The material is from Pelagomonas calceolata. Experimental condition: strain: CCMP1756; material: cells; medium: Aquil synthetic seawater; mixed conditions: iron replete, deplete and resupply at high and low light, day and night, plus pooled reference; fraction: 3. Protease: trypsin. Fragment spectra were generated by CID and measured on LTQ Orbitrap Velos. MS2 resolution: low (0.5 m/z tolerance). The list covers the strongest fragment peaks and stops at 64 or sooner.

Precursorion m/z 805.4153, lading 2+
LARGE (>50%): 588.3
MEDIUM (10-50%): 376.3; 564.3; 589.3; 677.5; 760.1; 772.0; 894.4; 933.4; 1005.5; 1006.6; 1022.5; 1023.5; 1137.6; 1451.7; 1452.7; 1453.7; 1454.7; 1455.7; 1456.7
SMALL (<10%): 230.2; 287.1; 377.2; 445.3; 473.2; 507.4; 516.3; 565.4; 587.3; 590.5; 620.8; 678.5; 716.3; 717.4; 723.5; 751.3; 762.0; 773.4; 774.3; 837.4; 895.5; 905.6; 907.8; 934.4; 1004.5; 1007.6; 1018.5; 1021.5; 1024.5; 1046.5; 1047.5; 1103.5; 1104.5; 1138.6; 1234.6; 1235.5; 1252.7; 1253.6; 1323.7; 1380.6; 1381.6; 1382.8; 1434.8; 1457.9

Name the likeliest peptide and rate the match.
[+229.1629]-GWDQGC[+57.0215]LGMK[+229.1629] [0.99]

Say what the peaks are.
b1+ = 287.1 | y1+ = 376.3 | y1+ iso1 = 377.2 | a2+ = 445.3 | b2+ = 473.2 | y2+ = 507.4 | y3+ = 564.3 | y3+ iso1 = 565.4 | b3+ = 588.3 | b3+ iso1 = 589.3 | y4+ = 677.5 | y4+ iso1 = 678.5 | b4+ = 716.3 | b4+ iso1 = 717.4 | b5+ = 773.4 | b5+ iso1 = 774.3 | y5+ = 837.4 | y6+ = 894.4 | y6+ iso1 = 895.5 | b6+ = 933.4 | b6+ iso1 = 934.4 | y7-H2O+ = 1004.5 | y7-NH3+ = 1005.5 | y7-NH3+ iso1 = 1006.6 | a7+ = 1018.5 | y7+ = 1022.5 | y7+ iso1 = 1023.5 | b7+ = 1046.5 | b7+ iso1 = 1047.5 | b8+ = 1103.5 | b8+ iso1 = 1104.5 | y8+ = 1137.6 | y8+ iso1 = 1138.6 | b9+ = 1234.6 | b9+ iso1 = 1235.5 | y9+ = 1323.7

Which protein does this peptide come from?
peptidylprolyl isomerase (PCAL00307_LOCUS8936, A0A7S3ZTI6), residues 168 to 177 (other genes whose proteins hold it: 2).

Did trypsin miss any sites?
None.

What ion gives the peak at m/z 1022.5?
Peak at m/z 1022.5, assigned y7+: the last 7 residues (QGCLGMK), charge 1+.